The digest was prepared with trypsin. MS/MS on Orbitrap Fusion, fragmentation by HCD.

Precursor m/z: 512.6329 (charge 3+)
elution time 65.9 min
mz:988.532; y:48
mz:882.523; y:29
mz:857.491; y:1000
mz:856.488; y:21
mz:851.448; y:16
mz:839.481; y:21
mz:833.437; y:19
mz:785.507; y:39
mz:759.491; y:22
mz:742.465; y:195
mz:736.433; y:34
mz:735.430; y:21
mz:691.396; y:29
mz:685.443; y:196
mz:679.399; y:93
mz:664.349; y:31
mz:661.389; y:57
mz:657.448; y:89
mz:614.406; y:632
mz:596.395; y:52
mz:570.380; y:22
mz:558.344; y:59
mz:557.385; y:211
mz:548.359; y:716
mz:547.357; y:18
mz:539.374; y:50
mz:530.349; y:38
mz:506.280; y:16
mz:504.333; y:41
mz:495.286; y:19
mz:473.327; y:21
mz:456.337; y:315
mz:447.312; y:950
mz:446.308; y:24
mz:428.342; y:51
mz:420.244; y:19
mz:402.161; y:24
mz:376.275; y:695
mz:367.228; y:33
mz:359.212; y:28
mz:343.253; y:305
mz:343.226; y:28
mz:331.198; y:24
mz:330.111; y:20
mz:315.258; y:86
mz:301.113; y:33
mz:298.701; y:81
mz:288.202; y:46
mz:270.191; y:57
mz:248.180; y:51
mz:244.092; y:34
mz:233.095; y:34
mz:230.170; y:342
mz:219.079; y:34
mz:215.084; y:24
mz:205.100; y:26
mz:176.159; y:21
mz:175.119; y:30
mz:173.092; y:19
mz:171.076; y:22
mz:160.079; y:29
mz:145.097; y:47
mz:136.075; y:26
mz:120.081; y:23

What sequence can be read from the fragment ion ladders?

The neutral mass of the precursor (m/z 512.6329, 3+) is 1534.877 Da.

The y ladder begins at 19.018 (water plus a proton) and is read from the C-terminus:
y1 376.275: +357.257 = K(+229.16)
y2 447.312: +71.037 = A
y3 548.359: +101.047 = T
y4 679.399: +131.040 = M
y6 851.448: +172.049 = tentatively D + G, order unknown
Between the last y ion and the whole peptide (MH+): 684.44 = an unread stretch

From a start of one proton (1.007), the b ions read from the N-terminal end:
b1 343.253: +342.246 = L/I with the terminal +229.16
b2 456.337: +113.084 = L/I
b3 557.385: +101.048 = T
b4 614.406: +57.021 = G
b5 685.443: +71.037 = A
b6 742.465: +57.022 = G
b7 857.491: +115.026 = D
b8 988.532: +131.041 = M
What is left from the last b ion to MH+ less water: 529.34 = an unread stretch

Result: (+229.16)-LITGAGDMTAK(+229.16), 1534.879 Da (calculated). The ladders do not distinguish L from I.

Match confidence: 99%
Fragment assignments:
mz,ion
145.097,int(TA-CO)
173.092,int(TA)
205.100,int(MT-CO)
215.084,int(MT-H2O)
230.170,cleaved tag
233.095,int(MT)
244.092,int(AGD)
301.113,int(GAGD)
315.258,a(1)
331.198,y(4)-H2O²⁺
343.253,b(1)
376.275,y(1)
428.342,a(2)
447.312,y(2)
456.337,b(2)
530.349,y(3)-H2O
539.374,b(3)-H2O
548.359,y(3)
557.385,b(3)
596.395,b(4)-H2O
614.406,b(4)
657.448,a(5)
661.389,y(4)-H2O
679.399,y(4)
685.443,b(5)
742.465,b(6)
833.437,y(6)-H2O
839.481,b(7)-H2O
851.448,y(6)
857.491,b(7)
988.532,b(8)